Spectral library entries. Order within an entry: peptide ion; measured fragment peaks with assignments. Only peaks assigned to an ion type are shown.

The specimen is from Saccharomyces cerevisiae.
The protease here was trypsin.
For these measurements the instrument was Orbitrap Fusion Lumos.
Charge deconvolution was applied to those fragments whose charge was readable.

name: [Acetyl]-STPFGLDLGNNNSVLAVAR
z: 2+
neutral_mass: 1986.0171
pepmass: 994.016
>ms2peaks
1857.991	34 "y18"
1756.937	255 "y17"
1659.883	78 "y16"
1512.814	288 "y15"
1495.793	52 "y15-NH3"
1455.792	106 "y14"
1342.708	790 "y13"
1325.683	122 "y13-NH3"
1227.682	471 "y12"
1210.652	39 "y12-NH3"
1114.598	1000 "y11"
1097.570	85 "y11-NH3"
1057.576	223 "y10"
1040.551	36 "y10-NH3"
943.533	147 "y9"
870.465	50 "y17-NH3²⁺"
829.490	99 "y8"
715.448	75 "y7"
643.346	47 "int(PFGLDL)"
628.415	52 "y6"
532.241	67 "b5"
530.262	298 "int(PFGLD)"
529.347	166 "y5"
514.230	45 "b5-H2O"
475.221	34 "b4"
416.263	159 "y4"
415.235	54 "int(PFGL)"
345.225	119 "y3"
328.151	47 "b3"
302.151	202 "int(PFG)"
246.156	217 "y2"
245.129	76 "int(PF)"
217.134	102 "int(PF-CO)"
How sure: confident, 99%